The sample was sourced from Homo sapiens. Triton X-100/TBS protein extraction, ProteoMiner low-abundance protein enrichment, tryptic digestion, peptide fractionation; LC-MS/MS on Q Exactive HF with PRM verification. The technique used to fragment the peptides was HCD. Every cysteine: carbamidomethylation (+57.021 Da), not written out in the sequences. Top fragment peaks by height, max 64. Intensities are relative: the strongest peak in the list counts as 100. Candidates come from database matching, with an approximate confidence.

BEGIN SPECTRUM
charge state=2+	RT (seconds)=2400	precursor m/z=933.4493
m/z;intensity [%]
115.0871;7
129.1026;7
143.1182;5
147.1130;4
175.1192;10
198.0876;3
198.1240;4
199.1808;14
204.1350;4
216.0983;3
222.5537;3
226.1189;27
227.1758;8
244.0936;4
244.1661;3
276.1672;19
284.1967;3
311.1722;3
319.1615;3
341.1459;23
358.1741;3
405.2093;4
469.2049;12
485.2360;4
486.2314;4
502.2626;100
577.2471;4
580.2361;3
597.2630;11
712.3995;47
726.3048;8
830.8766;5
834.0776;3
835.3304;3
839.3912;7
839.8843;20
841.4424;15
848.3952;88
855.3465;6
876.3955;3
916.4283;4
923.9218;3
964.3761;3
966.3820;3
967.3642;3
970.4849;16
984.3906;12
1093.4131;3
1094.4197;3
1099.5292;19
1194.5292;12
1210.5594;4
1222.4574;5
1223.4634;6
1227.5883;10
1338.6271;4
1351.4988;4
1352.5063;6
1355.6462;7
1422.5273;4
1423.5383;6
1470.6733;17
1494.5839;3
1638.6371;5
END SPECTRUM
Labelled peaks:
y1+: 175.1192
y2+: 276.1672
y3+: 405.2093
y4+: 502.2626
y6+: 712.3995
y7+: 841.4424
y8+: 970.4849
y9+: 1099.5292
y10+: 1227.5883
y11+: 1355.6462
y12+: 1470.6733
y14++: 848.3952
y4-NH3+: 485.2360
y10-NH3+: 1210.5594
y11-NH3+: 1338.6271
y14-H2O++: 839.3912
y14-NH3++: 839.8843
a2+: 143.1182
internal PQ-CO: 198.1240
internal QD-CO: 216.0983
internal PQ: 226.1189
internal QD: 244.0936
internal PQD: 341.1459
internal PQDQ: 469.2049
internal PQDQQ: 597.2630
internal PQDQQE: 726.3048
Interpretation: GLPQDQQEEEPIPETR (0.99)
Formula: C78H124N22O31; Monoisotopic mass: 1864.8803 Da; Error: +2.0 ppm; Matched intensity: 73%; Source protein: RNA polymerase-associated protein LEO1 (LEO1, Q8WVC0); Order taken from the database: G1-L2, P3-Q4, P11-I12